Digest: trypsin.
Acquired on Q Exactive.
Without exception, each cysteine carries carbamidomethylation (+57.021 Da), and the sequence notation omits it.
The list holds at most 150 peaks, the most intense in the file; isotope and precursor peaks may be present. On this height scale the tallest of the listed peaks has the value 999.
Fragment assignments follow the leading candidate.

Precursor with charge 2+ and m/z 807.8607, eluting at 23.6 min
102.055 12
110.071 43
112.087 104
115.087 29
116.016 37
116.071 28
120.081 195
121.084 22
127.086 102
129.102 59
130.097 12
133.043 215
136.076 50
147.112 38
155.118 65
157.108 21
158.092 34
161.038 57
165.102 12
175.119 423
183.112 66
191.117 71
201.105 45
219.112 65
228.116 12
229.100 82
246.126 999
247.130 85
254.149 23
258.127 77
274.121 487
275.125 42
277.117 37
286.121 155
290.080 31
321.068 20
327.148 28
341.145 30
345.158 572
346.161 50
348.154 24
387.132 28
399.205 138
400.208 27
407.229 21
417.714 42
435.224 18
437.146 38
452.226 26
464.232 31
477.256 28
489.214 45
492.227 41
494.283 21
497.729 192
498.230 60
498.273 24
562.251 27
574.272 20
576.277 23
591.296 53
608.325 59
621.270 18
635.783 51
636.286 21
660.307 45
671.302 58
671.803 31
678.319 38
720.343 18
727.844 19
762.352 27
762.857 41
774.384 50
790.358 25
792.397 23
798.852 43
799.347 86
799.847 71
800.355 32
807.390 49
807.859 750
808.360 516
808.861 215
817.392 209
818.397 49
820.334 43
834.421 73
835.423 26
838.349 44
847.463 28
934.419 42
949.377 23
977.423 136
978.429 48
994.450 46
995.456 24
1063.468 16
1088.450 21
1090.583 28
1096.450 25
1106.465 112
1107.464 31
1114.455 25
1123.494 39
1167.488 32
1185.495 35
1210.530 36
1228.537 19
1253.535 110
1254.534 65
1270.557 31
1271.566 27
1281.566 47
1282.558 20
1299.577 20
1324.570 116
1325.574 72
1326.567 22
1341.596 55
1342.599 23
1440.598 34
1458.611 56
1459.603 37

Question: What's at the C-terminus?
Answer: Arginine, written R.

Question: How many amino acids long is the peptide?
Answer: Number of residues: 12.

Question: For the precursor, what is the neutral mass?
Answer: Evaluating 2 × (m/z − 1.00728) gives 1613.707 Da.

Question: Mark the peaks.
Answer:
mz,ion
102.06,imm(E)
112.09,imm(R-NH3)
120.08,imm(F)
121.08,imm(F) iso1
133.04,a1
136.08,imm(Y)
157.11,y1-H2O
158.09,y1-NH3
175.12,y1
191.12,int(AF-CO)
219.11,int(AF)
246.13,a2
247.13,a2 iso1
274.12,b2
275.13,b2 iso1
277.12,int(FE)
290.08,int(EC)
327.15,b3-H2O
341.15,int(PEN)
345.16,b3
346.16,b3 iso1
348.15,int(AFE)
387.13,int(ECP)
417.71,y6^2
437.15,int(FEC)
464.23,a4
477.26,y3-NH3
489.21,y7-NH3^2
492.23,b4
494.28,y3
497.73,y7^2
498.23,y7^2 iso1
562.25,y8^2
591.30,y4-NH3
608.33,y4
621.27,b5
635.78,y9^2
636.29,y9^2 iso1
660.31,int(PENYR)
671.30,y10^2
671.80,y10^2 iso1
720.34,y5-NH3
727.84,y11^2
798.85,precursor-H2O^2
799.35,precursor-NH3^2
799.85,precursor-NH3^2 iso1
800.36,precursor-NH3^2 iso2
807.86,precursor^2
808.36,precursor^2 iso1
808.86,precursor^2 iso2
817.39,y6-NH3
818.40,y6-NH3 iso1
834.42,y6
835.42,y6 iso1
977.42,y7-NH3
978.43,y7-NH3 iso1
994.45,y7
995.46,y7 iso1
1106.47,y8-NH3
1107.46,y8-NH3 iso1
1123.49,y8
1253.54,y9-NH3
1254.53,y9-NH3 iso1
1270.56,y9
1271.57,y9 iso1
1324.57,y10-NH3
1325.57,y10-NH3 iso1
1326.57,y10-NH3 iso2
1341.60,y10
1342.60,y10 iso1
1440.60,b11

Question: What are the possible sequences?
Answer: CLAFECPENYRR
Assignment confidence: 99%
Alternatives: none in contention

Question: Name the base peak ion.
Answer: For m/z 246.126, the assignment is a2: the first 2 residues (CL), charge 1+, minus CO.

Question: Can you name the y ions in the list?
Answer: y1, y3, y4, y6, y7, y8, y9, y10 and y11.

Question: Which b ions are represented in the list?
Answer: b2, b3, b4, b5 and b11.